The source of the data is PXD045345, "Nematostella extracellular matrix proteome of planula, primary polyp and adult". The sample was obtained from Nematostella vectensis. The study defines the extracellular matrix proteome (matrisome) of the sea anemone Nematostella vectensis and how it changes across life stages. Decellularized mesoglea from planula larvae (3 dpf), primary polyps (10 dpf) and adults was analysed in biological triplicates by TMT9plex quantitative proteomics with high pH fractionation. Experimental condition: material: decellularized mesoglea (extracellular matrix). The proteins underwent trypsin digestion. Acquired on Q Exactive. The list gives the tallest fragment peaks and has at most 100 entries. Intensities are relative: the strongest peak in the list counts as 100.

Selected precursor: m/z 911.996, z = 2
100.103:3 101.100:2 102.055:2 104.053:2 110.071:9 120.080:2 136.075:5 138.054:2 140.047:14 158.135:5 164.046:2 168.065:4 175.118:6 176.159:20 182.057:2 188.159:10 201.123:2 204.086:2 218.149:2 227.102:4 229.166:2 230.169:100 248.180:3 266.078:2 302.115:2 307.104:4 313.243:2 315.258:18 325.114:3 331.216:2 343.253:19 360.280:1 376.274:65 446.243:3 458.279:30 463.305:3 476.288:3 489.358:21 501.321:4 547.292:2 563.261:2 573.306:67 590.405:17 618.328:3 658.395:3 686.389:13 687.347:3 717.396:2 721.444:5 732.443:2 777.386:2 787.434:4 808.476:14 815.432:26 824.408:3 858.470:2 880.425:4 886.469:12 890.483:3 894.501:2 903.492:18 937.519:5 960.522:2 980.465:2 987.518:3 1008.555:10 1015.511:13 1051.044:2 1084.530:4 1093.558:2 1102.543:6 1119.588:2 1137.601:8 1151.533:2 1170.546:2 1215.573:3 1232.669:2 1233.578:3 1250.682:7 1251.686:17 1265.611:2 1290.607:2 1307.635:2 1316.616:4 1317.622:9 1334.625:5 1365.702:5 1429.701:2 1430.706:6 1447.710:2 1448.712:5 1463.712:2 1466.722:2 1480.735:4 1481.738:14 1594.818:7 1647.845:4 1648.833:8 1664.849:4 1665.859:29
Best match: [TMT6plex]-IDDIEAESMTIK[TMT6plex], 0.99
Modifications: a TMT 6/10/11-plex tag on the N-terminus and a TMT 6/10/11-plex tag on K12; Calculated mass: 1821.9800 Da; Intensity explained: 64%; Bond coverage: 11 of 11; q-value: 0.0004; From protein: AAA+ ATPase domain-containing protein (NEMVEDRAFT_v1g175144, A7SWW2); Residues: 510-521; Measured neutral mass: 1821.977 Da
Peak identities:
m/z 102.055: imm E
m/z 104.053: imm M
m/z 230.169: cleaved tag
m/z 315.258: a1
m/z 343.253: b1
m/z 376.274: y1
m/z 458.279: b2
m/z 489.358: y2
m/z 573.306: b3
m/z 590.405: y3
m/z 658.395: a4
m/z 686.389: b4
m/z 721.444: y4
m/z 787.434: a5
m/z 808.476: y5
m/z 815.432: b5
m/z 858.470: a6
m/z 886.469: b6
m/z 937.519: y6
m/z 987.518: a7
m/z 1008.555: y7
m/z 1015.511: b7
m/z 1084.530: b8-18
m/z 1102.543: b8
m/z 1119.588: y8-18
m/z 1137.601: y8
m/z 1215.573: b9-18
m/z 1232.669: y9-18
m/z 1233.578: b9
m/z 1250.682: y9
m/z 1316.616: b10-18
m/z 1334.625: b10
m/z 1365.702: y10
m/z 1429.701: b11-18
m/z 1447.710: b11
m/z 1463.712: y11-17
m/z 1480.735: y11